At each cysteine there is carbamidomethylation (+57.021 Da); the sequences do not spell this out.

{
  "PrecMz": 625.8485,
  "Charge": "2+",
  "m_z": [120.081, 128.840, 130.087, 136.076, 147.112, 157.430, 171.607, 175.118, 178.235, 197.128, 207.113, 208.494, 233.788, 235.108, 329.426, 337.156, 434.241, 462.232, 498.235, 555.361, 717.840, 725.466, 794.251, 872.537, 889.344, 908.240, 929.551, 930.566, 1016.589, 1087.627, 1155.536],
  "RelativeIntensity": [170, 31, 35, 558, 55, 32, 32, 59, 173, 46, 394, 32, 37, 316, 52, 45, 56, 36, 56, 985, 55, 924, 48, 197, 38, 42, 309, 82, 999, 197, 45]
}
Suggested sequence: YASGFGLPVLAR
Match confidence: 99%
Monoisotopic mass: 1249.6819 Da | Intensity explained: 84% | Bond coverage: 7 of 11 | Neutral mass: 1249.682 Da | Stretches of unproven order: G6-L7, P8-A11
Assignments:
120.081,imm(F)
136.076,imm(Y)
175.118,y1
197.128,int. PV
207.113,a2
235.108,b2
555.361,y5
725.466,y7
872.537,y8
929.551,y9
1016.589,y10
1087.627,y11

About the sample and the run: Species in the dataset: Spodoptera frugiperda and Trichoplusia ni. Conditions of this sample: strain: High Five; material: cells; extract: tryptic peptides, high pH reversed-phase prefractionated; method: MaxQuant Andromeda peak list, HCD FTMS. Peptides were generated by digestion with trypsin. Multiply charged fragments may be listed at their singly charged m/z, since the data were charge-deconvoluted.